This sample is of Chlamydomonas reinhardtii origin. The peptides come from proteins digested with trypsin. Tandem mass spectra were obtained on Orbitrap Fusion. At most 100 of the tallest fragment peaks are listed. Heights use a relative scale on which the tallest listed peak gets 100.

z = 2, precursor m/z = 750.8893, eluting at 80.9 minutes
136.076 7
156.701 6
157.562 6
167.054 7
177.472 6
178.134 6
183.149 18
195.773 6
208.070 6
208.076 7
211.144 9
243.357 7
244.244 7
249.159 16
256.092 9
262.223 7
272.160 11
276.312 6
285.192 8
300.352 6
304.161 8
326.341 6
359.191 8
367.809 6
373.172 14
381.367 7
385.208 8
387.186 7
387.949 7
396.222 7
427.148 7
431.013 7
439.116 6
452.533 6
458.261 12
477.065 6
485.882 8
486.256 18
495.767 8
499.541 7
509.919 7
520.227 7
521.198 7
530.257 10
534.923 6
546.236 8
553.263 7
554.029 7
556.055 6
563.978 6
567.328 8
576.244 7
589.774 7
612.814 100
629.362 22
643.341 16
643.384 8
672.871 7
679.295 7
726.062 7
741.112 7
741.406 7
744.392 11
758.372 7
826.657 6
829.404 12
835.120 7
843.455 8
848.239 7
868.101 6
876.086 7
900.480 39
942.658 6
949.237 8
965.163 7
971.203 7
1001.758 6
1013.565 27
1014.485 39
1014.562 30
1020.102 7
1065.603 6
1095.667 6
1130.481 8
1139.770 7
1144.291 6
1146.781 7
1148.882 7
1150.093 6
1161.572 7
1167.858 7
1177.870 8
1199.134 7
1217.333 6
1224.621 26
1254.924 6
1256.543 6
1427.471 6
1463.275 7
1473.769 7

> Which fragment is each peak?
{"304.161": "y2", "530.257": "y4", "643.341": "y5", "758.372": "y6", "829.404": "y7", "1014.485": "y9", "1224.621": "y11", "612.814": "y11^2", "249.159": "a2", "396.222": "internal-PLGQ", "136.076": "immonium Y"}

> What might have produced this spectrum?
LYPLGQADLPEER (confident, 99%)

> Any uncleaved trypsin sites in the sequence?
None present.